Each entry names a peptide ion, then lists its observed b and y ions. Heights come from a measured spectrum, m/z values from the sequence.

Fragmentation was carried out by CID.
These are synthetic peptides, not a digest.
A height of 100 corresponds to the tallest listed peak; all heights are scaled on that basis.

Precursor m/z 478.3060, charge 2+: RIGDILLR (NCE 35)
(175.119 23) y1
(288.203 3) y2
(315.203 2) y5++
(327.214 5) b3
(334.708 2) b6++
(401.287 27) y3
(442.241 94) b4
(514.371 100) y4
(555.325 9) b5
(629.398 14) y5
(668.409 24) b6
(686.420 11) y6
(781.493 29) b7
(799.504 17) y7

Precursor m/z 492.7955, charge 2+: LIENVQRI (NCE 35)
(227.175 39) b2
(288.203 33) y2
(356.218 13) b3
(379.711 24) y6++
(416.262 59) y3
(427.248 56) b7++
(436.253 22) y7++
(470.261 26) b4
(515.330 15) y4
(569.329 21) b5
(629.373 35) y5
(697.388 11) b6
(758.416 100) y6
(853.489 7) b7
(871.500 6) y7

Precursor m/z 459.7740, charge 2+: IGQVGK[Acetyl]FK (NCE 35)
(147.113 3) y1
(171.113 8) b2
(294.181 17) y2
(299.171 43) b3
(313.187 1) b6++
(374.721 32) y6++
(398.240 30) b4
(403.232 5) y7++
(455.261 1) b5
(464.287 2) y3
(521.308 100) y4
(620.377 72) y5
(625.367 6) b6
(748.435 18) y6
(772.435 6) b7
(805.457 40) y7

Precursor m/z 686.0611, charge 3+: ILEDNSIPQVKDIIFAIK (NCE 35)
(227.175 24) b2
(356.218 7) b3
(410.252 5) y7++
(471.245 7) b4
(474.300 3) y8++
(478.302 1) y4
(523.834 5) y9++
(585.288 7) b5
(587.863 3) y10++
(591.386 1) y5
(619.343 2) b11++
(636.390 100) y11++
(672.320 9) b6
(676.856 5) b12++
(692.932 12) y12++
(733.398 2) b13++
(736.448 14) y13++
(785.404 10) b7
(789.940 2) b14++
(793.469 22) y14++
(850.983 50) y15++
(898.993 4) b16++
(947.592 6) y8
(955.535 2) b17++
(972.046 22) y17++
(1046.661 4) y9
(1109.584 1) b10
(1271.772 27) y11

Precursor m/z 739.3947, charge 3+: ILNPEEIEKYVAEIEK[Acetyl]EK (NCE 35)
(227.175 2) b2
(341.218 4) b3
(575.304 3) y4
(615.324 1) b10++
(688.388 2) y5
(696.356 1) b6
(700.377 1) b12++
(760.914 1) y12++
(764.898 1) b13++
(817.430 3) y6
(821.440 1) b14++
(825.435 2) y13++
(888.467 5) y7
(889.957 3) y14++
(938.483 76) b8
(987.536 3) y8
(995.504 100) y16++
(1035.536 1) b17++
(1052.046 9) y17++

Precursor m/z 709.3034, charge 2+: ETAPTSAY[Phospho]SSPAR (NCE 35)
(302.135 1) b3
(343.209 7) y3
(430.241 4) y4
(500.235 1) b5
(517.273 7) y5
(558.740 100) y10++
(587.267 2) b6
(594.258 22) y11++
(644.782 2) y12++
(658.304 2) b7
(760.303 16) y6
(831.340 9) y7
(901.334 2) b8
(918.372 14) y8
(1019.419 2) y9
(1116.472 13) y10

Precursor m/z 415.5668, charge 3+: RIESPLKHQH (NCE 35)
(156.077 52) y1
(211.101 19) y3++
(243.637 9) b4++
(270.192 3) b2
(275.148 7) y4++
(284.135 22) y2
(292.164 10) b5++
(348.706 1) b6++
(380.217 18) y6++
(399.235 48) b3
(421.194 19) y3
(423.733 37) y7++
(481.283 15) b8++
(486.267 52) b4
(488.254 3) y8++
(544.796 3) y9++
(545.312 100) b9++
(549.289 34) y4
(583.320 1) b5
(662.373 7) y5
(696.404 45) b6
(759.426 1) y6
(824.499 24) b7

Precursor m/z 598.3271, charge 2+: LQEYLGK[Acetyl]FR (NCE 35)
(175.119 1) y1
(242.150 27) b2
(322.187 16) y2
(371.193 16) b3
(492.293 8) y3
(511.271 3) b8++
(534.256 16) b4
(541.785 8) y8++
(549.314 64) y4
(647.340 21) b5
(662.398 31) y5
(704.361 3) b6
(825.462 38) y6
(874.467 12) b7
(954.504 100) y7
(1021.535 5) b8

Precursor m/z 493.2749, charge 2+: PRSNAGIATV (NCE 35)
(219.134 29) y2
(254.161 5) b2
(290.171 11) y3
(348.693 8) b7++
(384.212 27) b8++
(403.255 5) y4
(434.735 100) b9++
(455.236 3) b4
(460.277 11) y5
(526.273 5) b5
(583.295 5) b6
(696.379 49) b7
(732.389 3) y8
(767.416 54) b8
(868.464 6) b9

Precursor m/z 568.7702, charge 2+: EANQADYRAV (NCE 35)
(189.123 12) y2
(201.087 2) b2
(315.130 4) b3
(345.224 44) y3
(347.680 2) y6++
(411.709 9) y7++
(443.188 11) b4
(468.730 37) y8++
(474.712 10) b8++
(504.249 7) y9++
(508.288 65) y4
(510.231 54) b9++
(514.226 17) b5
(623.315 100) y5
(629.253 12) b6
(694.352 91) y6
(792.316 6) b7
(822.410 14) y7
(936.453 10) y8
(948.417 16) b8
(1019.454 3) b9

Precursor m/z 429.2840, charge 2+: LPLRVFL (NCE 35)
(132.102 2) y1
(211.144 5) b2
(279.170 4) y2
(324.228 1) b3
(363.737 18) b6++
(372.742 100) y6++
(480.329 2) b4
(534.340 2) y4
(579.398 6) b5
(647.424 17) y5
(726.466 12) b6
(744.477 14) y6

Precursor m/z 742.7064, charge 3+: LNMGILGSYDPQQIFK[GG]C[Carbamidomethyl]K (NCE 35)
(228.134 7) b2
(307.143 4) y2
(348.679 1) y4++
(359.175 4) b3
(405.221 1) y5++
(416.196 8) b4
(469.250 3) y6++
(529.280 22) b5
(533.279 1) y7++
(549.281 8) y3
(581.805 77) y8++
(639.319 8) y9++
(642.364 82) b6
(696.350 27) y4
(699.386 11) b7
(720.851 18) y10++
(764.367 22) y11++
(786.418 3) b8
(792.877 100) y12++
(809.434 12) y5
(849.419 70) y13++
(905.961 10) y14++
(934.472 84) y15++
(937.492 9) y6
(949.481 2) b9
(960.488 2) b16++
(999.992 99) y16++
(1040.503 2) b17++
(1057.014 14) y17++
(1064.508 13) b10
(1065.551 9) y7
(1162.604 10) y8
(1277.631 3) y9
(1289.620 1) b12